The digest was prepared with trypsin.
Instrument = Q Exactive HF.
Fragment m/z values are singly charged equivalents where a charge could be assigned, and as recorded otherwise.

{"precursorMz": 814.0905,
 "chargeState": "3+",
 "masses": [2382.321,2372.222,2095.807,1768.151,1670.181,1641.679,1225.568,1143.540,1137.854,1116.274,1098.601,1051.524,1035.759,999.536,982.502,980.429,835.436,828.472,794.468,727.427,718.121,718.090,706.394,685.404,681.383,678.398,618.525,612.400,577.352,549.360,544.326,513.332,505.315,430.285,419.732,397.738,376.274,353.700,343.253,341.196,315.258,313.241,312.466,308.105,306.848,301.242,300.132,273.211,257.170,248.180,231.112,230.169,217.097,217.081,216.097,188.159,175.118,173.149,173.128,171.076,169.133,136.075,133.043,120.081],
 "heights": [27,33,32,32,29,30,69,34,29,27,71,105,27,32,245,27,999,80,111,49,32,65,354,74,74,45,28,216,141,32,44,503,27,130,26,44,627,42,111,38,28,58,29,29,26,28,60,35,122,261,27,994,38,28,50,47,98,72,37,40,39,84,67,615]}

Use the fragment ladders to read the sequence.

The precursor ion (m/z 814.0905, charge 3+) has a neutral mass of 2439.250 Da.

From a start of water plus a proton (19.018), the y ions read from the C-terminal end:
y1 376.274: +357.256 = K(+229.16)
y2 513.332: +137.058 = H
y3 612.400: +99.068 = V
y4 727.427: +115.027 = D
y5 828.472: +101.045 = T
y7 999.536: +171.064 = perhaps G + N (order unknown)
y8 1098.601: +99.065 = V
Step from the last y ion to MH+: 1341.66 = a gap that this step does not resolve

b series (read from the N-terminus; start 1.007, a proton):
b1 343.253: +342.246 = L/I with the terminal +229.16
b2 430.285: +87.032 = S
b3 577.352: +147.067 = F
b4 706.394: +129.042 = E
b5 835.436: +129.042 = E
b6 982.502: +147.066 = F

Across the two ladders, b 982.502 to the complement of y 1098.601: 360.16 = a gap that this step does not resolve

Sequence with mass gaps: (tmt)-LSFEEF[gap 360.16]V[gap 171.064]TDVHK(tmt). Leu and Ile weigh the same, so both are written L.

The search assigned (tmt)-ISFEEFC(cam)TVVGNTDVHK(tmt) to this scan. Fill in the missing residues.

360.16 = C(cam)TV (calculated 360.147)
171.064 = GN (calculated 171.064)
Total: 2439.251 Da calculated, 2439.250 Da from the precursor.

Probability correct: 99%
Identified fragments:
ion	m/z
y1	376.274
y2	513.332
y2++	257.170
y3	612.400
y4	727.427
y5	828.472
y7	999.536
y8	1098.601
b1	343.253
b2	430.285
b3	577.352
b4	706.394
b5	835.436
b6	982.502
b8-H2O	1225.568
a1	315.258
a3	549.360
a4	678.398
NT internal	216.097
TD internal	217.081
FC(cam) internal	308.105
immonium F	120.081
immonium C(cam)	133.043
tag ion	230.169